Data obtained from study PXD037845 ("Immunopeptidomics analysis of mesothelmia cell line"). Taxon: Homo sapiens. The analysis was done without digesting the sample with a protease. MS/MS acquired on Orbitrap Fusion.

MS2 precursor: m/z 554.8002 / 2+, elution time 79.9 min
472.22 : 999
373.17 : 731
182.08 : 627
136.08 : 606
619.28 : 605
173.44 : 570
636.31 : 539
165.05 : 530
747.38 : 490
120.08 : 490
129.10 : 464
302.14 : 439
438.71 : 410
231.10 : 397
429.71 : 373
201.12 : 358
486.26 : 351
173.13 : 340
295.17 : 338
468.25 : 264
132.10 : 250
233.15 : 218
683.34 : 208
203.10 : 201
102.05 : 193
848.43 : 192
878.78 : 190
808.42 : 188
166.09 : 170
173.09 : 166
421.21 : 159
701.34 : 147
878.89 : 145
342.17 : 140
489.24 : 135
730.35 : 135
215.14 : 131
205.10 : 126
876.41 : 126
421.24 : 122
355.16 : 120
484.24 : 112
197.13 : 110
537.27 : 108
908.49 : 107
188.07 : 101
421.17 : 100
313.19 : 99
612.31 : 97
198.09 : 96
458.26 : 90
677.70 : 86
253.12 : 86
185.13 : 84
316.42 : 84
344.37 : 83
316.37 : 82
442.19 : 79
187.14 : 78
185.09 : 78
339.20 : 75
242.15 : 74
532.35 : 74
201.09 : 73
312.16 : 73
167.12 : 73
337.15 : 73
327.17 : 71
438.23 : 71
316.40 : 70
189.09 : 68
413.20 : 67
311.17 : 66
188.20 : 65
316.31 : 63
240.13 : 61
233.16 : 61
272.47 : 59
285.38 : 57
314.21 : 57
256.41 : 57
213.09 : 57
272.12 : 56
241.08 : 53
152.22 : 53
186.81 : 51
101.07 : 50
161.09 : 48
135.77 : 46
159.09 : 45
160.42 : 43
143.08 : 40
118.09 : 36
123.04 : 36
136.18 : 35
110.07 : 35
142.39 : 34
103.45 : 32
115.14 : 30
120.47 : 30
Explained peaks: 182.08 is y1 +Y, 295.17 is y2 +L, 231.10 is b2 +TE, 302.14 is b3 +A, 373.17 is b4 +A, 486.26 is b5 +I, 701.34 is b7 +QS, 213.09 is b2-18, 355.16 is b4-18, 468.25 is b5-18, 683.34 is b7-18, 203.10 is a2, 458.26 is a5, 272.12 is internal-EAA, 313.19 is internal-AIQ, 314.21 is internal-SIL, 101.07 is Q immonium, 102.05 is E immonium, 136.08 is Y immonium
Match: TEAAIQSILY
Confidence: 0.99
Chemical formula: C50H81N11O17 | Monoisotopic mass: 1107.5812 Da | Mass error: +4.2 ppm | Matched intensity: 29% | Observed mass: 1107.586 Da | Order taken from the database: T1-E2, Q6-S7